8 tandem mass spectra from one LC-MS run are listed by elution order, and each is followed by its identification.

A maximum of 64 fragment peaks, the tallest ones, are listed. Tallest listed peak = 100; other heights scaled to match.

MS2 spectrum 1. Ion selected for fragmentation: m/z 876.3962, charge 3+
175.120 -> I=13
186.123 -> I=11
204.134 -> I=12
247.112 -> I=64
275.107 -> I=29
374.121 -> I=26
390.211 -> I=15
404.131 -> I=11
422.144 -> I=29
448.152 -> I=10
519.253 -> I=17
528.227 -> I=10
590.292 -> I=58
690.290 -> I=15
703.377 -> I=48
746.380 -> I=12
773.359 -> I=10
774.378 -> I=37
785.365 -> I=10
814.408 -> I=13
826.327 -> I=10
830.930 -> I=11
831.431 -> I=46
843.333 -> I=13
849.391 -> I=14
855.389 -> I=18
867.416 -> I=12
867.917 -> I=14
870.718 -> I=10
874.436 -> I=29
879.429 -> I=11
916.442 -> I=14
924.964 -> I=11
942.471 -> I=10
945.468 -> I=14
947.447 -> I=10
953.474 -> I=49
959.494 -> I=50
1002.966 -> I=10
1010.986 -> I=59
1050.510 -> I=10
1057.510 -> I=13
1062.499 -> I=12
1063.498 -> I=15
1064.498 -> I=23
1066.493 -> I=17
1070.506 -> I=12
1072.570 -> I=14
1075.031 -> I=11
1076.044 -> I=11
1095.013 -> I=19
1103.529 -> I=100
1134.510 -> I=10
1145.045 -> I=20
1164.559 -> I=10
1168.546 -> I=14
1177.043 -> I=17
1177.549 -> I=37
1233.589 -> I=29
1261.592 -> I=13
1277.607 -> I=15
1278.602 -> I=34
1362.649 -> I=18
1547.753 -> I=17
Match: C[+58.0055]IM[+15.9949]GQDGTSLGKEC[+58.0055]IQQLAENTR, probability 90%
Peak identities: 175.12 = y1 | 186.12 = internal-GK | 247.11 = a2 | 275.11 = b2 | 390.21 = y3 | 404.13 = b3-H2O | 422.14 = b3 | 448.15 = internal-M[+15.9949]GQD | 519.25 = y4 | 590.29 = y5 | 703.38 = y6 | 774.38 = y13²⁺ | 814.41 = y7-NH3 | 826.33 = b15-NH3²⁺ | 830.93 = y14²⁺ | 831.43 = y7 | 870.72 = prec-NH3³⁺ | 874.44 = y15²⁺ | 916.44 = y16-NH3²⁺ | 924.96 = y16²⁺ | 942.47 = y8-NH3 | 953.47 = y17²⁺ | 959.49 = y8 | 1010.99 = y18²⁺ | 1066.49 = y19-NH3²⁺ | 1072.57 = y9 | 1075.03 = y19²⁺ | 1095.01 = y20-NH3²⁺ | 1103.53 = y20²⁺ | 1145.05 = y21-CH4SO²⁺ | 1168.55 = y21-NH3²⁺ | 1177.04 = y21²⁺ | 1177.55 = y21²⁺+i | 1233.59 = y10 | 1362.65 = y11 | 1547.75 = y13

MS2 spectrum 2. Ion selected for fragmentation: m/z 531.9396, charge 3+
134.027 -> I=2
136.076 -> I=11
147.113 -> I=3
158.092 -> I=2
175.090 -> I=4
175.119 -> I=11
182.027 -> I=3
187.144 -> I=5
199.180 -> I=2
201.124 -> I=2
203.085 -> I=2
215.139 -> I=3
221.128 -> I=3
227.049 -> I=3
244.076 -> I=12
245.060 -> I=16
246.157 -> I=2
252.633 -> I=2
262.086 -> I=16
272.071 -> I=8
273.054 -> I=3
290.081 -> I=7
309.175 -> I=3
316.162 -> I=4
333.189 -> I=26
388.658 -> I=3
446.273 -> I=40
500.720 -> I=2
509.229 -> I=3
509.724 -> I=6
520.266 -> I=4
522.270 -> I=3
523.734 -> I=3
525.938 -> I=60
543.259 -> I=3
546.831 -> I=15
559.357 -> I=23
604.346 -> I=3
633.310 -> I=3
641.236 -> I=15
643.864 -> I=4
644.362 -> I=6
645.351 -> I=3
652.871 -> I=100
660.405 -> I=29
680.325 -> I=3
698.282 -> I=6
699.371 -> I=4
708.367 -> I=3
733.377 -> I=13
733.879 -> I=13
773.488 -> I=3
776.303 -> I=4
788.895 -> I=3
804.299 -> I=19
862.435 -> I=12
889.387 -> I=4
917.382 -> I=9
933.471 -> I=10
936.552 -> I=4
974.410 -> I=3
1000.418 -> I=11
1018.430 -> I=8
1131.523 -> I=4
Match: QC[+58.0055]PDRYLTLLSAR, probability 90%
Peak identities: 136.08 = immonium Y | 158.09 = y1-NH3 | 175.12 = y1 | 187.14 = internal-LT-CO | 201.12 = internal-LS | 215.14 = internal-LT | 246.16 = y2 | 262.09 = a2 | 272.07 = b2-H2O | 273.05 = b2-NH3 | 290.08 = b2 | 316.16 = y3-NH3 | 333.19 = y3 | 446.27 = y4 | 509.23 = b8-H2O²⁺ | 509.72 = b8-NH3²⁺ | 525.94 = prec-H2O³⁺ | 546.83 = y9²⁺ | 559.36 = y5 | 604.35 = y10²⁺ | 641.24 = b5-NH3 | 643.86 = y11-H2O²⁺ | 644.36 = y11-NH3²⁺ | 652.87 = y11²⁺ | 660.41 = y6 | 733.38 = y12²⁺ | 733.88 = y12²⁺+i | 773.49 = y7 | 804.30 = b6-NH3 | 917.38 = b7-NH3 | 936.55 = y8 | 1018.43 = b8-NH3 | 1131.52 = b9-NH3

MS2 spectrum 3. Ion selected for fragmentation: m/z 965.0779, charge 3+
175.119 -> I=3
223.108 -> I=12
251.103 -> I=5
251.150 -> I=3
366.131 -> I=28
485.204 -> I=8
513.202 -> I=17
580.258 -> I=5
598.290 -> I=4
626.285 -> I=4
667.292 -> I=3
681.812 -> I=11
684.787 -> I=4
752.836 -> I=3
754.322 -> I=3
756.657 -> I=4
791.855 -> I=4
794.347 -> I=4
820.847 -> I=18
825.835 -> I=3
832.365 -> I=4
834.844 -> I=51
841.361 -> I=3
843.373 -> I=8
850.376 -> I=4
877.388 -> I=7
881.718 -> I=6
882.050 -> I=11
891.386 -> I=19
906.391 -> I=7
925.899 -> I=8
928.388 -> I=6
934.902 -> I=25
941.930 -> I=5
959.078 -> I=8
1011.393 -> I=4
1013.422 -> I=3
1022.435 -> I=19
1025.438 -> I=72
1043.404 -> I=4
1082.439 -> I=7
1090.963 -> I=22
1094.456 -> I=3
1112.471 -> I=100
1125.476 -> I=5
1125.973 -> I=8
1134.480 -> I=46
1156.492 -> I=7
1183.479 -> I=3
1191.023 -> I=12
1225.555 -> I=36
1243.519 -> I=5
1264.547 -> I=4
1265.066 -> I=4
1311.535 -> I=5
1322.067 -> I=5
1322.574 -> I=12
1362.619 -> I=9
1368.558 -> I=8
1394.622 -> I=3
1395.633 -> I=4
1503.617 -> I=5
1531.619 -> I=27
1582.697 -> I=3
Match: SYDFISHC[+58.0055]ATQGYHISPSSSSPFC[+58.0055]R, probability 90%
Peak identities: 175.12 = y1 | 223.11 = a2 | 251.10 = b2 | 251.15 = internal-HI | 366.13 = b3 | 485.20 = a4 | 513.20 = b4 | 580.26 = y4 | 598.29 = a5 | 626.29 = b5 | 667.29 = y5 | 681.81 = y12²⁺ | 684.79 = b12²⁺ | 754.32 = y6 | 791.86 = y14²⁺ | 825.84 = b14-H2O²⁺ | 832.37 = b7-H2O | 834.84 = b14²⁺ | 841.36 = y7 | 843.37 = y22³⁺ | 850.38 = b7 | 881.72 = y23³⁺ | 882.05 = y23³⁺+i | 891.39 = b15²⁺ | 925.90 = b16-H2O²⁺ | 928.39 = y8 | 934.90 = b16²⁺ | 941.93 = y17²⁺ | 959.08 = prec-H2O³⁺ | 1011.39 = b8 | 1013.42 = y18-H2O²⁺ | 1022.44 = y18²⁺ | 1025.44 = y9 | 1082.44 = b9 | 1090.96 = y19²⁺ | 1094.46 = y10-H2O | 1112.47 = y10 | 1125.48 = y20-H2O²⁺ | 1125.97 = y20-NH3²⁺ | 1134.48 = y20²⁺ | 1183.48 = b10 | 1191.02 = y21²⁺ | 1225.56 = y11 | 1264.55 = y22²⁺ | 1265.07 = y22²⁺+i | 1311.54 = b11 | 1322.07 = y23²⁺ | 1322.57 = y23²⁺+i | 1362.62 = y12 | 1368.56 = b12 | 1503.62 = a13 | 1531.62 = b13 | 1582.70 = y14

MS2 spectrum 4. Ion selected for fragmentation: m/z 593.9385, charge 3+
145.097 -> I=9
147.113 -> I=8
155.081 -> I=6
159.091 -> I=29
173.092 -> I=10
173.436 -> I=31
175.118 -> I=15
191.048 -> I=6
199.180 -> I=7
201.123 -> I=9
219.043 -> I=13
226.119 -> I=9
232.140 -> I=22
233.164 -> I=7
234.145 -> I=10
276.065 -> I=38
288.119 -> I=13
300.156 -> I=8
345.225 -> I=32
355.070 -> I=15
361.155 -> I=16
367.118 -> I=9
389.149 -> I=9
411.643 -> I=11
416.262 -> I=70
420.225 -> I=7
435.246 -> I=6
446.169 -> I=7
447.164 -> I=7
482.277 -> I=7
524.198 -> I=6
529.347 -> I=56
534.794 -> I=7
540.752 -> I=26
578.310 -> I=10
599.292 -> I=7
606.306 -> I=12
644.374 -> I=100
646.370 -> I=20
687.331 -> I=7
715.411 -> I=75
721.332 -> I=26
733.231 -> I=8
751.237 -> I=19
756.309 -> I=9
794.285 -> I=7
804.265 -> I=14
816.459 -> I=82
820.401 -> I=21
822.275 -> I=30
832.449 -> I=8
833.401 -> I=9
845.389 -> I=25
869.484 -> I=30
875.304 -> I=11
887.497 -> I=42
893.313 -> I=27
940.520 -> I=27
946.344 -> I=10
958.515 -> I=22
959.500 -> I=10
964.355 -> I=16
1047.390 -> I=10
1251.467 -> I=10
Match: C[+58.0055]GGLGC[+58.0055]SGAAATADLALGR, probability 90%
Peak identities: 145.10 = internal-AT-CO | 155.08 = internal-AT-H2O | 173.09 = internal-AT | 175.12 = y1 | 191.05 = a2 | 219.04 = b2 | 232.14 = y2 | 276.07 = b3 | 288.12 = internal-TAD | 300.16 = internal-ADL | 345.23 = y3 | 361.16 = a4 | 389.15 = b4 | 416.26 = y4 | 435.25 = y9-H2O²⁺ | 446.17 = b5 | 529.35 = y5 | 534.79 = y12-H2O²⁺ | 578.31 = y13-H2O²⁺ | 644.37 = y6 | 687.33 = y15-H2O²⁺ | 715.41 = y7 | 733.23 = b8-H2O | 751.24 = b8 | 794.29 = a9 | 804.27 = b9-H2O | 816.46 = y8 | 822.28 = b9 | 869.48 = y9-H2O | 875.30 = b10-H2O | 887.50 = y9 | 893.31 = b10 | 940.52 = y10-H2O | 946.34 = b11-H2O | 964.36 = b11 | 1047.39 = b12-H2O | 1251.47 = b14
Likely co-fragmented peptide: LSEKEEEIVDWWSK, 3+, precursor 593.29. Ions: 147.11 = y1 | 201.12 = b2 | 234.15 = y2 | 420.23 = y3 | 606.31 = y4 | 721.33 = y5 | 820.40 = y6 | 845.39 = b7

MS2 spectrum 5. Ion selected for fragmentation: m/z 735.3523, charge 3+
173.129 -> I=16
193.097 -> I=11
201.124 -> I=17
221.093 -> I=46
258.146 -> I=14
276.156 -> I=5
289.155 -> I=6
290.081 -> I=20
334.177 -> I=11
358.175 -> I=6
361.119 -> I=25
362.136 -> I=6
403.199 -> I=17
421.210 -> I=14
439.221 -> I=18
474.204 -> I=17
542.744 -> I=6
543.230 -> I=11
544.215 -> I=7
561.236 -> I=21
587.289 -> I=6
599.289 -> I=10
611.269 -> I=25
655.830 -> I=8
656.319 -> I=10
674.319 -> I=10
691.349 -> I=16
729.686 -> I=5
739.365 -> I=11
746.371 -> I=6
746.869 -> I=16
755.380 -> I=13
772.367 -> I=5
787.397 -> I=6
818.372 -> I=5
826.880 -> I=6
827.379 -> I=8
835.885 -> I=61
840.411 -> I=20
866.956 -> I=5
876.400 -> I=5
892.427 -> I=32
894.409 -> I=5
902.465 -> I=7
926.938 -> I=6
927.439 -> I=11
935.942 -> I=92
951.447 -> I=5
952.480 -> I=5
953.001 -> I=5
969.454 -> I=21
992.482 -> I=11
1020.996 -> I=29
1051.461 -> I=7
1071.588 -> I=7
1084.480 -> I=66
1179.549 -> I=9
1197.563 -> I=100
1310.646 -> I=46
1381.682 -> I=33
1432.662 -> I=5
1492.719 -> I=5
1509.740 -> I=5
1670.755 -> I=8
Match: YGISLC[+58.0055]QAILDETKGDYEK, probability 90%
Peak identities: 173.13 = internal-IS-CO | 193.10 = a2 | 201.12 = internal-IS | 221.09 = b2 | 258.15 = y2-H2O | 276.16 = y2 | 290.08 = internal-C[+58.0055]Q | 334.18 = b3 | 361.12 = internal-C[+58.0055]QA | 362.14 = internal-SLC[+58.0055] | 403.20 = b4-H2O | 421.21 = b4 | 439.22 = y3 | 474.20 = internal-LC[+58.0055]QA | 542.74 = y9²⁺ | 599.29 = y10²⁺ | 611.27 = y5 | 655.83 = y11²⁺ | 691.35 = y12²⁺ | 729.69 = prec-NH3³⁺ | 739.37 = y6 | 746.37 = y13-H2O²⁺ | 746.87 = y13-NH3²⁺ | 755.38 = y13²⁺ | 826.88 = y14-H2O²⁺ | 827.38 = y14-NH3²⁺ | 835.89 = y14²⁺ | 840.41 = y7 | 876.40 = b8-H2O | 892.43 = y15²⁺ | 894.41 = b8 | 926.94 = y16-H2O²⁺ | 927.44 = y16-H2O²⁺+i | 935.94 = y16²⁺ | 951.45 = y8-H2O | 969.45 = y8 | 992.48 = y17²⁺ | 1021.00 = y18²⁺ | 1084.48 = y9 | 1179.55 = y10-H2O | 1197.56 = y10 | 1310.65 = y11 | 1381.68 = y12 | 1492.72 = y13-NH3 | 1509.74 = y13 | 1670.76 = y14

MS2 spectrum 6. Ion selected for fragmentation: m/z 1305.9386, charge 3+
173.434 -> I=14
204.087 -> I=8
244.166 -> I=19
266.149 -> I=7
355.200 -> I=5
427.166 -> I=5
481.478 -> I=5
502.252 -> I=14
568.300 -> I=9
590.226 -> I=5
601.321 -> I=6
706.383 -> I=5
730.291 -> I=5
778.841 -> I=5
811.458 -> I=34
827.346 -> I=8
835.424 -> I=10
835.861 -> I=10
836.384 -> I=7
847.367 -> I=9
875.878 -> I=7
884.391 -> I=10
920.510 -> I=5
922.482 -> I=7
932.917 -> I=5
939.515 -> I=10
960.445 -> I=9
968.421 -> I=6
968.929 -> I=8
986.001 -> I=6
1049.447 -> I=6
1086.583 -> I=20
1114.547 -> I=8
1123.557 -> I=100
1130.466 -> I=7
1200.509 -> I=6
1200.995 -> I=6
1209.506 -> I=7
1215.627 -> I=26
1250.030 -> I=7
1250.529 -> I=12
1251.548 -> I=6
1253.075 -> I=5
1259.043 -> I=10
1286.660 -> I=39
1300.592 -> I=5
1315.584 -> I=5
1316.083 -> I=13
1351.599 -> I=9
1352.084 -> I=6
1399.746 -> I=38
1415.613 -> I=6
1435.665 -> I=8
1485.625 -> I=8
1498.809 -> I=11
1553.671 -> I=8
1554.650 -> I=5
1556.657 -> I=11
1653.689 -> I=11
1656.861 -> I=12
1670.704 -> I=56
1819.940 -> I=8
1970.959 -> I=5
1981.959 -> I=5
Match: KYEATLEKC[+58.0055]C[+58.0055]AEANPPAC[+58.0055]YGTVLAEFQPLVEEPK, probability 90%
Peak identities: 244.17 = y2 | 266.15 = internal-PPA | 355.20 = y3-H2O | 427.17 = internal-PPAC[+58.0055] | 502.25 = y4 | 568.30 = internal-PLVEE | 590.23 = internal-PPAC[+58.0055]Y | 601.32 = y5 | 706.38 = b6 | 778.84 = b13²⁺ | 811.46 = y7 | 827.35 = b14-NH3²⁺ | 835.42 = b7 | 835.86 = b14²⁺ | 875.88 = b15-NH3²⁺ | 884.39 = b15²⁺ | 922.48 = y8-NH3 | 932.92 = b16²⁺ | 939.52 = y8 | 968.42 = b17²⁺ | 968.93 = b17²⁺+i | 1086.58 = y9 | 1114.55 = y20-H2O²⁺ | 1123.56 = y20²⁺ | 1130.47 = b19²⁺ | 1200.51 = b21-H2O²⁺ | 1201.00 = b21-NH3²⁺ | 1209.51 = b21²⁺ | 1215.63 = y10 | 1250.03 = b22-H2O²⁺ | 1250.53 = b22-NH3²⁺ | 1259.04 = b22²⁺ | 1286.66 = y11 | 1315.58 = b23²⁺ | 1316.08 = b23²⁺+i | 1399.75 = y12 | 1415.61 = b25²⁺ | 1485.63 = b12 | 1498.81 = y13 | 1556.66 = b13 | 1653.69 = b14-NH3 | 1656.86 = y15 | 1670.70 = b14 | 1819.94 = y16

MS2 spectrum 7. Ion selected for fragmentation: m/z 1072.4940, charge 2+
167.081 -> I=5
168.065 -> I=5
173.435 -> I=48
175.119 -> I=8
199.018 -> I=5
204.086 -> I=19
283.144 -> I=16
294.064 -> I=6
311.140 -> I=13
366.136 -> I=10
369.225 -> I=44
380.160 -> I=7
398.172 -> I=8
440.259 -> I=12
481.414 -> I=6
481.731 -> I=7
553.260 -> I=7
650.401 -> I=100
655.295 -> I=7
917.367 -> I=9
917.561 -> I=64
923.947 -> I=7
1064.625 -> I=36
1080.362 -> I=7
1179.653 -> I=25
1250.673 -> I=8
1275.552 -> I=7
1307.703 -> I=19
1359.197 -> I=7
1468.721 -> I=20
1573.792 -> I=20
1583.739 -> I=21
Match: YFSYDC[+58.0055]GADFPGIPLAPPR, probability 90%
Peak identities: 175.12 = y1 | 283.14 = a2 | 311.14 = b2 | 369.23 = y3 | 380.16 = b3-H2O | 398.17 = b3 | 440.26 = y4 | 650.40 = y6 | 917.56 = y9 | 1064.63 = y10 | 1080.36 = b9 | 1179.65 = y11 | 1250.67 = y12 | 1307.70 = y13 | 1468.72 = y14 | 1583.74 = y15

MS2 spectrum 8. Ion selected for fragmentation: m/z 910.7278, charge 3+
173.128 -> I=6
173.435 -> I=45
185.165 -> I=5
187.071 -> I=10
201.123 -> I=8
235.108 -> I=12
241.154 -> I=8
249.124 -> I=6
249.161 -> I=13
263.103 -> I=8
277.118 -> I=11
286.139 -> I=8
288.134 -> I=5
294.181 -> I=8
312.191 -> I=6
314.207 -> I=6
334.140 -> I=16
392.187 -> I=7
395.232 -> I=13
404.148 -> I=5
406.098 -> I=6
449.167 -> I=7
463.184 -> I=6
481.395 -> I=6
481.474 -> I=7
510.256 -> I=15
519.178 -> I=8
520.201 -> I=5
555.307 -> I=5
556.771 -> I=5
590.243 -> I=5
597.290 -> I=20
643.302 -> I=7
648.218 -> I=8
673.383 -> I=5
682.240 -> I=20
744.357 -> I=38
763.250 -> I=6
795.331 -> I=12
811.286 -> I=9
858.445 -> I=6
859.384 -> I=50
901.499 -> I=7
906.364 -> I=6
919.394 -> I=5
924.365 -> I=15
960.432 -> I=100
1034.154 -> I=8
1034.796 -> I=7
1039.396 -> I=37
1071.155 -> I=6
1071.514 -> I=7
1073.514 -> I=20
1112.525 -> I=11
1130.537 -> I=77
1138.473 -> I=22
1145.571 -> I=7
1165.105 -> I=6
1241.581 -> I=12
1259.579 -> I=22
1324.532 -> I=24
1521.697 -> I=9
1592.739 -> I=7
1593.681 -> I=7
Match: IYDC[+58.0055]ELEDVADFEGLTDFSDTFK, probability 90%
Peak identities: 187.07 = internal-AD | 235.11 = internal-FS | 249.12 = internal-TF | 249.16 = a2 | 263.10 = internal-DF | 277.12 = internal-FE | 286.14 = internal-DVA | 294.18 = y2 | 334.14 = internal-ADF | 392.19 = b3 | 395.23 = y3 | 404.15 = internal-C[+58.0055]EL | 406.10 = internal-DC[+58.0055]E | 449.17 = internal-DFEG | 463.18 = internal-ADFE | 510.26 = y4 | 519.18 = internal-DC[+58.0055]EL | 556.77 = y10-H2O²⁺ | 597.29 = y5 | 682.24 = b5 | 744.36 = y6 | 795.33 = b6 | 859.38 = y7 | 906.36 = b7-H2O | 924.37 = b7 | 960.43 = y8 | 1039.40 = b8 | 1073.51 = y9 | 1112.53 = y10-H2O | 1130.54 = y10 | 1138.47 = b9 | 1241.58 = y11-H2O | 1259.58 = y11 | 1324.53 = b11 | 1521.70 = y13

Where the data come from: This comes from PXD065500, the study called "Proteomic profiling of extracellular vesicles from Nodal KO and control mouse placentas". Origin (species): Mus musculus. Recorded for this sample: material: placental extracellular vesicles; time: embryonic day 10.5; extract: size exclusion chromatography EVs, gel band. Digested with trypsin. MS used: Orbitrap Fusion.